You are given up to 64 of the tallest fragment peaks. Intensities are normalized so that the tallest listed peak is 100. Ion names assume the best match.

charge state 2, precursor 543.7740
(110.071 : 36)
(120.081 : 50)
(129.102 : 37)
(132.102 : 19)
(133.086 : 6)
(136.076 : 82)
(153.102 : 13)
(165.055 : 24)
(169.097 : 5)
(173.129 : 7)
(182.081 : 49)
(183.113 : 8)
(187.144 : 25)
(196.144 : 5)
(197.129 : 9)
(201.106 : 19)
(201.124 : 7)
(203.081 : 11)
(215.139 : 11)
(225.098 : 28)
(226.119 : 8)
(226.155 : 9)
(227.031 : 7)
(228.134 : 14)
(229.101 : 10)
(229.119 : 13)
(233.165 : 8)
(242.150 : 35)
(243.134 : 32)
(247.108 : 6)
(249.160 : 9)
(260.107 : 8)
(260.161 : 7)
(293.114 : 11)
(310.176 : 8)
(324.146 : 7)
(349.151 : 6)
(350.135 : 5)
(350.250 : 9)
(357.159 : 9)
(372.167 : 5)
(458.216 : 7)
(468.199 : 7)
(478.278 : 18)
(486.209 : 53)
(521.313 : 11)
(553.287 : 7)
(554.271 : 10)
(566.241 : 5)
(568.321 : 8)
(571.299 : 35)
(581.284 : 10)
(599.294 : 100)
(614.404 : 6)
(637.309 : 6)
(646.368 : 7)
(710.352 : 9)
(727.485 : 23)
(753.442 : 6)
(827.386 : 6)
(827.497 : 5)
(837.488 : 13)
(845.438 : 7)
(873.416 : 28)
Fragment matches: y1 +L 132.102 | y2 +Q 260.161 | b2 +HS 225.098 | b3 +F 372.167 | b4 +N 486.209 | b5 +I 599.294 | b7 +PM 827.386 | y2-18 242.150 | y2-17 243.134 | b4-18 468.199 | b5-18 581.284 | a4 458.216 | a5 571.299 | internal SFN 349.151 | internal PMQ 357.159 | imm(H) 110.071 | imm(F) 120.081
What it could be:
- HSFNIPMQL 99%
Monoisotopic mass: 1085.5328 Da
Precursor error: +0.6 ppm
Matched intensity: 42%
Cleavages seen: 6 of 8
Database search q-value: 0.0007
Order taken from the database: H1-S2, P6-M7

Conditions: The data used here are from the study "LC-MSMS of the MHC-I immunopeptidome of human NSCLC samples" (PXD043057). Sample organism: Homo sapiens. Sample preparation did not include digestion with a protease. These spectra were measured on orbitrap.